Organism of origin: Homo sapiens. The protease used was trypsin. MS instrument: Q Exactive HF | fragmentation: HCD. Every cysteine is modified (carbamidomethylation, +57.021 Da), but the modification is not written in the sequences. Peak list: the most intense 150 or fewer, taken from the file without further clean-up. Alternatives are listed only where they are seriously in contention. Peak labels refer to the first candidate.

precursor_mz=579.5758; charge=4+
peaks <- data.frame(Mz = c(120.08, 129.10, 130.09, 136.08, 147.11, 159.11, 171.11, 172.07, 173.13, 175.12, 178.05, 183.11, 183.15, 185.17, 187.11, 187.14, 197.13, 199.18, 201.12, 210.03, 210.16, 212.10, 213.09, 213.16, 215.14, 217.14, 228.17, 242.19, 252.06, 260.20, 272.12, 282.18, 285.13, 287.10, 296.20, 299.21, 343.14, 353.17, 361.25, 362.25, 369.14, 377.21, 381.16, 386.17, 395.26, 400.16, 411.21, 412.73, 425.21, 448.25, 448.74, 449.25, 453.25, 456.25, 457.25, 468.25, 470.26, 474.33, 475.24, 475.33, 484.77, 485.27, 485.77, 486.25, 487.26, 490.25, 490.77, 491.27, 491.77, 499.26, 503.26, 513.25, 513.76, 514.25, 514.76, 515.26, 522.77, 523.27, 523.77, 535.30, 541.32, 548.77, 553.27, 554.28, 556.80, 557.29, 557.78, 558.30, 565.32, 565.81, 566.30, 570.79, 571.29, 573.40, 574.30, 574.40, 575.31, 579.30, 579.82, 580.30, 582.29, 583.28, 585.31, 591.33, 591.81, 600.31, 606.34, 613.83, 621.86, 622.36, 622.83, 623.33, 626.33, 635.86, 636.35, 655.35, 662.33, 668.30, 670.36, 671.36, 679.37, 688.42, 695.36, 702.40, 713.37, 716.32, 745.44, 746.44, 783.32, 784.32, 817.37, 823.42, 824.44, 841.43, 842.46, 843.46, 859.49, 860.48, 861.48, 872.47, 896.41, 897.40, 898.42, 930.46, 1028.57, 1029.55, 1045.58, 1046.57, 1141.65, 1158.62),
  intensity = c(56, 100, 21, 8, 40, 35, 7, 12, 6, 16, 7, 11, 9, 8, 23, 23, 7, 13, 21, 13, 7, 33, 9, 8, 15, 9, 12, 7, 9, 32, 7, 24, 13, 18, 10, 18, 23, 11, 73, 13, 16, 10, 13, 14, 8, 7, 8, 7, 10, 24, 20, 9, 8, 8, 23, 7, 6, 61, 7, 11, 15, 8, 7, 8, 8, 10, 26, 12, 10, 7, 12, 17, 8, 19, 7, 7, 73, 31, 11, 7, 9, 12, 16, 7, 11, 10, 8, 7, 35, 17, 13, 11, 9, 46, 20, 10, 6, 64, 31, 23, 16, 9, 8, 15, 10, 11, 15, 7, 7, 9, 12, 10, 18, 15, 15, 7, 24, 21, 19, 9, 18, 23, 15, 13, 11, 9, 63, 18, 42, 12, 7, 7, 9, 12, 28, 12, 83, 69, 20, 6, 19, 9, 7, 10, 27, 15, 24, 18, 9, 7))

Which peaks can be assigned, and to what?
y1 147.11
y2 260.20
y3 361.25
y4 474.33
y5 573.40
y6 688.42
y7 745.44
y8 859.49
y10 1045.58
b2 228.17
b3 299.21
b5 503.26
b6 574.30
b7 702.40
b9^2 457.25
b10^2 522.77
b12^2 635.86
b13^2 679.37
b13^3 453.25
y1-H2O 129.10
y1-NH3 130.09
y2-H2O 242.19
y8-NH3 842.46
y10-NH3 1028.57
y11-NH3 1141.65
b2-H2O 210.16
b3-NH3 282.18
b9-NH3^2 448.74
b10-H2O^2 513.76
b10-NH3^2 514.25
b11-NH3^2 570.79
b13-H2O^2 670.36
prec-NH3^4 575.31
SV-CO internal 159.11
VA internal 171.11
NG internal 172.07
IS-CO internal 173.13
IS-H2O internal 183.11
VI-CO internal 185.17
SV internal 187.11
IT-CO internal 187.14
IT-H2O internal 197.13
IS internal 201.12
PN internal 212.10
VI internal 213.16
IT internal 215.14
GDV internal 272.12
NGD internal 287.10
PNM internal 343.14
VNGD internal 386.17
y3 iso1 362.25
y4 iso1 475.33
b10^2 iso1 523.27
b11-NH3^2 iso1 571.29
b12^2 iso1 636.35

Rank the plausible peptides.
KVAGM[+15.9949]AKPNMIISVNGDVITIK (99%)

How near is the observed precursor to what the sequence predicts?
The computed m/z is 579.5761; the error is therefore -0.5 ppm.

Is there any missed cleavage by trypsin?
Missed sites: 1, after K1.

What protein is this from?
Fatty acid-binding protein, adipocyte (FABP4, P15090), residues 32 to 53.

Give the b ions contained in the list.
b2, b3, b5, b6, b7, b9, b10, b12 and b13.